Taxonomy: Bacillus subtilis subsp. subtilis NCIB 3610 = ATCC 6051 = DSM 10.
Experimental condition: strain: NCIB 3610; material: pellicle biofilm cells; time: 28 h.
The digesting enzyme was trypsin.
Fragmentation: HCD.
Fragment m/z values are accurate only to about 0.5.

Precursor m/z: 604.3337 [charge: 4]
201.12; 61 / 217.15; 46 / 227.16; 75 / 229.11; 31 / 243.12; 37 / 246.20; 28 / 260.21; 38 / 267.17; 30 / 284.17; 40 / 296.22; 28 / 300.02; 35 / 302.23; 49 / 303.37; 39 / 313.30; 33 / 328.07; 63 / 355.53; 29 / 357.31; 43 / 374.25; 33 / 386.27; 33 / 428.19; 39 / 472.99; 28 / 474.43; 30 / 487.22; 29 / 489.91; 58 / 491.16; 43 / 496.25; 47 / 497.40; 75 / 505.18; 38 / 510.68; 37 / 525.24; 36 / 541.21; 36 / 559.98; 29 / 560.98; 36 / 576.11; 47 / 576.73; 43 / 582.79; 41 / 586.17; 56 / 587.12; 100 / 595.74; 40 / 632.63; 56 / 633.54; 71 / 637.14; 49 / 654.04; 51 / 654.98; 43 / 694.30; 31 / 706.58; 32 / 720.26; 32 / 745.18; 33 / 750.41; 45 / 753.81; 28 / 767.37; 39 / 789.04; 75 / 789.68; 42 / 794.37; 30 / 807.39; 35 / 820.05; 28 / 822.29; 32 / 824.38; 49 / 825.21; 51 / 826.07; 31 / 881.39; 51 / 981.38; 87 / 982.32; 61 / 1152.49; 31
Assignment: AGAVNAGLLAAQILSAFDEDLARK (confidence 0.99)
Modified residues: none
Monoisotopic mass: 2413.2965 Da
Error: +3.8 ppm
Bond coverage: 8 of 23
Protein: N5-carboxyaminoimidazole ribonucleotide mutase (purE, P12044)
Protein positions: 119-142
Species: Bacillus subtilis
Order not fixed by the main ion series: A1-G7, Q12-I13, S15-D20, A22-K24
Assignments:
* 374.25 = y3
* 487.22 = y4
* 541.21 = b7
* 576.11 = b13^2
* 632.63 = b14^2
* 753.81 = y13^2
* 767.37 = b9
* 789.04 = y14^2
* 824.38 = y15^2